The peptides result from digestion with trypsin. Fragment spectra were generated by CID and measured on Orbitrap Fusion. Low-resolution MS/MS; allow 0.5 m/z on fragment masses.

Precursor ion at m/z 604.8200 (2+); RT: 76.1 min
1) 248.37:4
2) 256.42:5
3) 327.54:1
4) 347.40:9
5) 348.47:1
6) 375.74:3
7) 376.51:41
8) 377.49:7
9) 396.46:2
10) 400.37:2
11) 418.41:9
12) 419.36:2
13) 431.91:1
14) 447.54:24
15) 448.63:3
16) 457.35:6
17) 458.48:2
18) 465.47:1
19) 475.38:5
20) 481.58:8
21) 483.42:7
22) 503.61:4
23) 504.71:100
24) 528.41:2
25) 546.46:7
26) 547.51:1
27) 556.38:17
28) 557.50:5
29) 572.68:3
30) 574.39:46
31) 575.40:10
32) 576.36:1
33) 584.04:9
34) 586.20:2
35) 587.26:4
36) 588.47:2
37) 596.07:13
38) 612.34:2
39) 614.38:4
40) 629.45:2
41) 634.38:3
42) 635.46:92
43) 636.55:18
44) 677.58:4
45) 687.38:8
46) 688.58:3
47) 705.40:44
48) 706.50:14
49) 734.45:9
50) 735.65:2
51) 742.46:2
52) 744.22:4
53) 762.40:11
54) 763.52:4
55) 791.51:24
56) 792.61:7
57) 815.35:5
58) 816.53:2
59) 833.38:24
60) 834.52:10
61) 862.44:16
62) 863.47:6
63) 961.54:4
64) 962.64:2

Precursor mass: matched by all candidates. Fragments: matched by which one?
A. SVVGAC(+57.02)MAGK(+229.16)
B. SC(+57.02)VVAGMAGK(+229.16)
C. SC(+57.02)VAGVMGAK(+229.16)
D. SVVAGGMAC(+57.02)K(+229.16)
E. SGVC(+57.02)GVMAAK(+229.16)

Chosen: C (SC(+57.02)VAGVMGAK(+229.16)). Matches (b and y ions) = 6 for A, 13 for B, 19 for C, 2 for D and 5 for E.

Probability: 99%
Fragment assignments: 347.40: b3 | 376.51: y1 | 377.49: y1 13C | 418.41: b4 | 419.36: b4 13C | 447.54: y2 | 448.63: y2 13C | 457.35: b5-H2O | 458.48: b5-H2O 13C | 475.38: b5 | 481.58: y8 2+ | 504.71: y3 | 556.38: b6-H2O | 557.50: b6-H2O 13C | 574.39: b6 | 575.40: b6 13C | 596.07: precursor-H2O 2+ | 635.46: y4 | 636.55: y4 13C | 687.38: b7-H2O | 705.40: b7 | 706.50: b7 13C | 734.45: y5 | 735.65: y5 13C | 762.40: b8 | 763.52: b8 13C | 791.51: y6 | 792.61: y6 13C | 815.35: b9-H2O | 816.53: b9-H2O 13C | 833.38: b9 | 834.52: b9 13C | 862.44: y7 | 863.47: y7 13C | 961.54: y8 | 962.64: y8 13C